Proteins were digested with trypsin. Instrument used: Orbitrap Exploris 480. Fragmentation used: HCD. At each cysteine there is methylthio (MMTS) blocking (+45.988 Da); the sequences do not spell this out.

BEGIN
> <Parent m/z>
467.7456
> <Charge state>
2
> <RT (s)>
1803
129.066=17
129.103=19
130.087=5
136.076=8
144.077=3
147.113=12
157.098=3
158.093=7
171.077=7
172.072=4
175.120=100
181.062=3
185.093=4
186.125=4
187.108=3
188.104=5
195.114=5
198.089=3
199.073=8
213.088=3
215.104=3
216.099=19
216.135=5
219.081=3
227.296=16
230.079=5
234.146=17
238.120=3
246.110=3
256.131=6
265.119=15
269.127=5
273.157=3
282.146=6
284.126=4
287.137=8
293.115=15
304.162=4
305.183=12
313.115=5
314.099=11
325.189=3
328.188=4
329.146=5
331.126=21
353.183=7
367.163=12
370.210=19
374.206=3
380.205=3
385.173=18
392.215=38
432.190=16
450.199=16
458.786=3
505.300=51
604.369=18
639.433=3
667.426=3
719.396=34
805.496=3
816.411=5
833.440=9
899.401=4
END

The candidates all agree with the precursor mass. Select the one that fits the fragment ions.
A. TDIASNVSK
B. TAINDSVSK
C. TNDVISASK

Answer: C
Matching the b and y ions to the spectrum gives 3 for A, 3 for B and 10 for C.

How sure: 0.99
Ion assignments:
129.103 → y1-H2O
130.087 → y1-NH3
147.113 → y1
187.108 → int. DV-CO
188.104 → a2
198.089 → b2-H2O
199.073 → b2-NH3
215.104 → int. DV
216.099 → b2
216.135 → y2-H2O
230.079 → int. ND
234.146 → y2
246.110 → int. SAS
305.183 → y3
313.115 → b3-H2O
314.099 → b3-NH3
328.188 → int. DVI
329.146 → int. NDV
331.126 → b3
374.206 → y4-H2O
392.215 → y4
505.300 → y5
604.369 → y6
719.396 → y7
816.411 → y8-NH3
833.440 → y8